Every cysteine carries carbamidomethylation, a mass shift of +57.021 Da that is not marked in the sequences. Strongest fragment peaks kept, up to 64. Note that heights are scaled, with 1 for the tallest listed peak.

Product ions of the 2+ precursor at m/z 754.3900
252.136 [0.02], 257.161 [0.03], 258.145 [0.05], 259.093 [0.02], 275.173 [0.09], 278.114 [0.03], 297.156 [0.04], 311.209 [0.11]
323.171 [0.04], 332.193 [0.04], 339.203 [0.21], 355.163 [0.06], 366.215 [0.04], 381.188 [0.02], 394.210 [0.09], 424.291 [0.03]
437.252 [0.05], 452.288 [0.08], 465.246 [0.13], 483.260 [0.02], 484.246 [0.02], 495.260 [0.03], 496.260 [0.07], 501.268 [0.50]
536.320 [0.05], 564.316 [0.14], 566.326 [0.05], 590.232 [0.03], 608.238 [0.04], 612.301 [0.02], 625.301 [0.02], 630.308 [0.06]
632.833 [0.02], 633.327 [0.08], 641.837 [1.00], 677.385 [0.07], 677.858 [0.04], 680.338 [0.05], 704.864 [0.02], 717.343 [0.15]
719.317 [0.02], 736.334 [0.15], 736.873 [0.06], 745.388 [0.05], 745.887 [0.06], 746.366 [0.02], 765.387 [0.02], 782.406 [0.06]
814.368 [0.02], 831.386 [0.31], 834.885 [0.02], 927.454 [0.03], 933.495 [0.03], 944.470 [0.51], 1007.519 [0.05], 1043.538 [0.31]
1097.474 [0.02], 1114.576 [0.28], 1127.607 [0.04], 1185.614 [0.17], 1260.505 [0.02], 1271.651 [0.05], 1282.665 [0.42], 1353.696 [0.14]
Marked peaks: 275.173 is y2 +QK, 501.268 is y4 +PE, 630.308 is y5 +E, 717.343 is y6 +S, 831.386 is y7 +N, 944.470 is y8 +L, 1043.538 is y9 +V, 1114.576 is y10 +A, 1185.614 is y11 +A, 1282.665 is y12 +P, 641.837 is y12²⁺, 1353.696 is y13 +A, 323.171 is b4, 394.210 is b5 +A, 465.246 is b6 +A, 564.316 is b7 +V, 1007.519 is b11, 257.161 is y2-H2O, 258.145 is y2-NH3, 483.260 is y4-H2O, 484.246 is y4-NH3, 612.301 is y5-H2O, 632.833 is y12-H2O²⁺, 633.327 is y12-NH3²⁺, 366.215 is a5, 437.252 is a6, 536.320 is a7, 745.388 is p-H2O²⁺, 339.203 is int PAAV, 355.163 is int PEQ, 452.288 is int PAAVL, 745.887 is p-H2O²⁺ iso1
Sequences that fit:
#1 GPAPAAVLNSEPEQK (high)
Modifications: none
Formula: C65H106N18O23
Theoretical neutral mass: 1506.7678 Da
Error: -1.6 ppm
Bond coverage: 11 of 14
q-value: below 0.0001
From protein: Peptidase, M16 (Pitrilysin) family (MXAN_3712, Q1D625)

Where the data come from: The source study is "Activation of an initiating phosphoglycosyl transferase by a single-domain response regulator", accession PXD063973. The sample comes from Myxococcus xanthus DK 1622. Digestion protease: trypsin. The mass spectrometer used was Orbitrap Exploris 480, with HCD as the fragmentation method.